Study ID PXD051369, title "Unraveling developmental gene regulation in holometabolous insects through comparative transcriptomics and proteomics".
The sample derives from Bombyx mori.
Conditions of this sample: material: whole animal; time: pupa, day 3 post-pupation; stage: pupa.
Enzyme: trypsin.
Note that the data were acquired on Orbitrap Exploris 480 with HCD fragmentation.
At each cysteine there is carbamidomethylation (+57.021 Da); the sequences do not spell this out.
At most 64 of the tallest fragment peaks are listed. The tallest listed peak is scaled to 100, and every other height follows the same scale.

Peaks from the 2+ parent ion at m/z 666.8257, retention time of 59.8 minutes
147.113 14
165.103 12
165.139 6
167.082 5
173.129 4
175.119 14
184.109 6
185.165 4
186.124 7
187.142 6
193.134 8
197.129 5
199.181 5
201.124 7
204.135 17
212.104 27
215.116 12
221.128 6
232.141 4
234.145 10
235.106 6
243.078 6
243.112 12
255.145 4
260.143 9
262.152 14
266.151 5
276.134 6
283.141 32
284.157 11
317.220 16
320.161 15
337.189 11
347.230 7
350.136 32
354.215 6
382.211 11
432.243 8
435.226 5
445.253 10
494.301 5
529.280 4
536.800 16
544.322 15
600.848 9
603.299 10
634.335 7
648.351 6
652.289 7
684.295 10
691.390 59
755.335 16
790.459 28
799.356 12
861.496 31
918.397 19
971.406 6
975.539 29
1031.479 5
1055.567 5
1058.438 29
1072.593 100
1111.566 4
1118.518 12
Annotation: y1 +R at 175.12, y2 +S at 262.15, y6 at 684.30, y7 +A at 755.34, y8 +Y at 918.40, y9 +L at 1031.48, y10 +S at 1118.52, b2-H2O at 197.13, b3-H2O at 284.16, a2 at 187.14
Peptide call: LTSLYASYGDSR
Match probability: 90%
Formula: C58H89N15O21
Theoretical neutral mass: 1331.6357 Da
Intensity explained: 13%
Backbone bonds with an ion: 7 of 11
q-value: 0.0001
Neutral mass: 1331.637 Da
Probably mixed in: MKPNAVFVNVGR/2 at m/z 666.37, with y2 at 232.14, b2 at 260.14, y4 at 445.25, y5 at 544.32, y6 at 691.39, y7 at 790.46, y8 at 861.50, y9 at 975.54, y10 at 1072.59